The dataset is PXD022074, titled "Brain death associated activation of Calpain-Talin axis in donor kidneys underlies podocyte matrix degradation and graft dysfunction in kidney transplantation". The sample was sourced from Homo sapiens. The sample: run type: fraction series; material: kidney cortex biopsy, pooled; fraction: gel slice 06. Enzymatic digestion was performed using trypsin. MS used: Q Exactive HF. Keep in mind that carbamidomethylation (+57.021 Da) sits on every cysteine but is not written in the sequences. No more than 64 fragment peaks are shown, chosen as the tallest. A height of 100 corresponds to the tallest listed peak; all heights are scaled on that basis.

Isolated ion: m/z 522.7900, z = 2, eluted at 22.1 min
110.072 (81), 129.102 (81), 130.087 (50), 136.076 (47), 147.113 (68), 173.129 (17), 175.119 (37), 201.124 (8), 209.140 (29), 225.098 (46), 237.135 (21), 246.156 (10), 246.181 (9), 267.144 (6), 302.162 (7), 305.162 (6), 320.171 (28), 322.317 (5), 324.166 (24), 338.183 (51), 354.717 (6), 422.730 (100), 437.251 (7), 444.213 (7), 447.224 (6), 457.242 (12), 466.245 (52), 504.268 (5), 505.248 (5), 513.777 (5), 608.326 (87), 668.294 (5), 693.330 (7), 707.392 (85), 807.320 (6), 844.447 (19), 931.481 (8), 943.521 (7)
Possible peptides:
1. ISHVSTSSVK (very strong, 99%)
Mods: none
Formula: C44H77N13O16
Calculated monoisotopic mass: 1043.5611 Da
Error: +4.1 ppm
Cleavages seen: 6 of 9
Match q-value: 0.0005
Source protein: Phosphatidylinositol 3,4,5-trisphosphate 5-phosphatase 2 (INPPL1, O15357)
Residues: 522-531
Species: Homo sapiens
Measured neutral mass: 1043.565 Da
Peak assignments: y8^2+ = 422.730; y6 = 608.326; y7 = 707.392; y1-H2O = 129.102; imm(H) = 110.072; y1 = 147.113; y9^2+ = 466.245; b3 = 338.183; y1-NH3 = 130.087; internal-SH = 225.098; internal-HV-CO = 209.140; b3-H2O = 320.171; internal-SHV = 324.166; internal-HV = 237.135; y8 = 844.447; a2 = 173.129; y9-H2O^2+ = 457.242; y2 = 246.181; b2 = 201.124; y9 = 931.481; b4 = 437.251; precursor-H2O^2+ = 513.777; y5-NH3 = 504.268